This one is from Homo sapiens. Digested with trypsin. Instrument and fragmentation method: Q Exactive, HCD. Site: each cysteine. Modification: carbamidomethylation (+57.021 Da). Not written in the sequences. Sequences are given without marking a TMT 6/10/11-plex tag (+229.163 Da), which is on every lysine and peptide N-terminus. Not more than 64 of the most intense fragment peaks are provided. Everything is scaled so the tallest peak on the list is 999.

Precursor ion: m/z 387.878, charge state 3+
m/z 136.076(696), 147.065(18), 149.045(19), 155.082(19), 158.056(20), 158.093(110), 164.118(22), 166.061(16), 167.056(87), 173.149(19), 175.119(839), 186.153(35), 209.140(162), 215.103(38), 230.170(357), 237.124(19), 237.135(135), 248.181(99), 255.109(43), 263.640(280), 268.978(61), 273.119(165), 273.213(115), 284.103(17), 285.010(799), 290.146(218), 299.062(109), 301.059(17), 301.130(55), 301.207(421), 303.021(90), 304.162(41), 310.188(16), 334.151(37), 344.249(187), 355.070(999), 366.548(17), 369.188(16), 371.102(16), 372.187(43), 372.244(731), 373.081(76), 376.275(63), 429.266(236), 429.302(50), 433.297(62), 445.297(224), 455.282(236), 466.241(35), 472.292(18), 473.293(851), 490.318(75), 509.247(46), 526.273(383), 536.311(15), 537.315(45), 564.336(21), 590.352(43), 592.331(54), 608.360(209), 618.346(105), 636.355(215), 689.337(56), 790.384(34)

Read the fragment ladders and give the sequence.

Since the precursor at m/z 387.878 has charge 3+, its neutral mass is 1160.612 Da.

y-ion ladder, read starting at the C-terminus, from H2O plus a proton (19.018):
y1 175.119: +156.101 = R
y2 290.146: +115.027 = D
y4 526.273: +236.127 = a mass that would fit H + V
y5 689.337: +163.064 = Y
y6 790.384: +101.047 = T
Mass difference, last y ion to MH+: 371.24 = a gap consistent with A + A, after taking off the terminal +229.16

b-ion series, N-terminus onward, starting at 1.007 (a proton):
b1 301.207: +300.200 = A with the terminal +229.16
b2 372.244: +71.037 = A
b3 473.293: +101.049 = T
b4 636.355: +163.062 = Y

From these steps alone: AATY[gap 236.127]DR.

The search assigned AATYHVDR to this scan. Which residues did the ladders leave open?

- HV: calculated 236.127, observed 236.127
Total: 1160.614 Da calculated, 1160.612 Da from the precursor.

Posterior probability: 0.99
Matched peaks: y1 at 175.119 | y2 at 290.146 | y4 at 526.273 | y4(2+) at 263.640 | y5 at 689.337 | y6 at 790.384 | b1 at 301.207 | b2 at 372.244 | b3 at 473.293 | b4 at 636.355 | y1-NH3 at 158.093 | y2-NH3 at 273.119 | y3-NH3 at 372.187 | y4-NH3 at 509.247 | b3-H2O at 455.282 | b4-H2O at 618.346 | a1 at 273.213 | a2 at 344.249 | a3 at 445.297 | a4 at 608.360 | int(HV-CO) at 209.140 | int(VD) at 215.103 | int(HV) at 237.135 | int(YH) at 301.130 | immonium Y at 136.076 | cleaved tag at 230.170